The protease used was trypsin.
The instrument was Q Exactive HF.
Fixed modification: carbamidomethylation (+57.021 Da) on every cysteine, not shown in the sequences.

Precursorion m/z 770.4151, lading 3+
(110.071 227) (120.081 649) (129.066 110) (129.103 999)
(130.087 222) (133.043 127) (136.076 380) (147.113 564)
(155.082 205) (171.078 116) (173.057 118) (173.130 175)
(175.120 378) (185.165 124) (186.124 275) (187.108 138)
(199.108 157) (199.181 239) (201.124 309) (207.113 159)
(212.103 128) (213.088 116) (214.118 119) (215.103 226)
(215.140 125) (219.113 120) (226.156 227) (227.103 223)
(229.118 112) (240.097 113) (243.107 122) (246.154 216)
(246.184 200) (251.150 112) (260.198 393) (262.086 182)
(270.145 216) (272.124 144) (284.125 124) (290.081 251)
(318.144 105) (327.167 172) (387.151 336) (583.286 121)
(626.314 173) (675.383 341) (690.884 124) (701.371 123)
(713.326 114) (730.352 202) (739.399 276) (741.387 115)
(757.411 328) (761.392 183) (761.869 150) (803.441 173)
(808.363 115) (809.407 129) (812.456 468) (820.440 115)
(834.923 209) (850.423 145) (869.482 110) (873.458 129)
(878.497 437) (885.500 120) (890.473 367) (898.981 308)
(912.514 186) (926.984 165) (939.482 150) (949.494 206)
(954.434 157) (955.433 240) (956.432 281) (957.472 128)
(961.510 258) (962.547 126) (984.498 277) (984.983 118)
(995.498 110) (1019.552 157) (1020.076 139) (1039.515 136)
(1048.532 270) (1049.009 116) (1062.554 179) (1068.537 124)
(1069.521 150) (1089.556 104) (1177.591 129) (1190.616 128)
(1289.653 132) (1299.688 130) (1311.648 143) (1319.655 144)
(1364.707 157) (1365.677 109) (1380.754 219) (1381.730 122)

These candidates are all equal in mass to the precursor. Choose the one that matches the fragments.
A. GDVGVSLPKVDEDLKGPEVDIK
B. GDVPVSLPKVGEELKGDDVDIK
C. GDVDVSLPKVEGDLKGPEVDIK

GDVDVSLPKVEGDLKGPEVDIK, candidate C.

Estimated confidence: 99%
Assignments: y1-H2O+ at 129.10, y1-NH3+ at 130.09, y1+ at 147.11, b2+ at 173.06, y2+ at 260.20, b3+ at 272.12, internal GPE at 284.13, b4+ at 387.15, internal PKVEGD at 626.31, y13-H2O++ at 690.88, y7-H2O+ at 739.40, y7+ at 757.41, y15-H2O++ at 803.44, y15++ at 812.46, y8+ at 885.50, y17++ at 912.51, y19++ at 1019.55, y12+ at 1299.69, b13+ at 1311.65, y13-H2O+ at 1380.75, y13-NH3+ at 1381.73